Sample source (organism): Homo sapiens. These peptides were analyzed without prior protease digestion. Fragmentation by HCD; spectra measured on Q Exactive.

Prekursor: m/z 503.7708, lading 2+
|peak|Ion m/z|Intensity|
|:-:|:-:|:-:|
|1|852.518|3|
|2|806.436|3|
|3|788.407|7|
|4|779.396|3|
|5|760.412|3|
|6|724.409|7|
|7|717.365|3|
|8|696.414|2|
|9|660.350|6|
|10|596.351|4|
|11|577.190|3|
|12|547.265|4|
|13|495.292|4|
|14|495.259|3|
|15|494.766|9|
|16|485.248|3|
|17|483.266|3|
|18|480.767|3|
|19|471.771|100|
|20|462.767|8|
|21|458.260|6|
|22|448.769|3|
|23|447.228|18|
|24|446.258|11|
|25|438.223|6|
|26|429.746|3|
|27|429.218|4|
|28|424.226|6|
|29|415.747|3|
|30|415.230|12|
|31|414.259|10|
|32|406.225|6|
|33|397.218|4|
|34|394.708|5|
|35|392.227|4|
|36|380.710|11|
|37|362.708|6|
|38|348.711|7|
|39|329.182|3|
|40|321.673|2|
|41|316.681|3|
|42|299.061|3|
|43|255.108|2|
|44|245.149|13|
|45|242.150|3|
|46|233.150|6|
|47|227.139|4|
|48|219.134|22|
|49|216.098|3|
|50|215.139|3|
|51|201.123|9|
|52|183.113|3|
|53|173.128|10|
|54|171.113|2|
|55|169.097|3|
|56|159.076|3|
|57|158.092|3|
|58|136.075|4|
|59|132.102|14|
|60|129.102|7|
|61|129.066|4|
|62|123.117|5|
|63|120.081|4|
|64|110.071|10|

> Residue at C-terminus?
The residue is leucine or isoleucine (L/I).

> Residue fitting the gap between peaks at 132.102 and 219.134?
Measured gap 87.032 versus residue mass 87.032: a match to serine (S).

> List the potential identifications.
* DRM(+15.99)KIGASL, high, 99%

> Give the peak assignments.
[(132.102, "y1"), (201.123, "y2-18"), (216.098, "int GAS"), (219.134, "y2"), (242.150, "int IGA"), (255.108, "b2-17"), (321.673, "b5-18^2+"), (329.182, "y4-18"), (394.708, "b7^2+"), (414.259, "y8-64^2+"), (429.218, "b8-18^2+"), (438.223, "b8^2+"), (446.258, "y8^2+"), (471.771, "prec-64^2+"), (483.266, "b4-64"), (494.766, "prec-18^2+"), (495.259, "prec-17^2+"), (547.265, "b4"), (596.351, "b5-64"), (660.350, "b5"), (717.365, "b6"), (724.409, "b7-64"), (760.412, "a7"), (788.407, "b7")]

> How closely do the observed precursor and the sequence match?
From the calculated m/z, 503.7711, an error of -0.7 ppm follows.

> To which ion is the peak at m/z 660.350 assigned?
The signal at m/z 660.350 corresponds to b5, namely the first 5 residues (DRMKI), charge 1+.

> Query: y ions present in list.
y1, y2 and y8.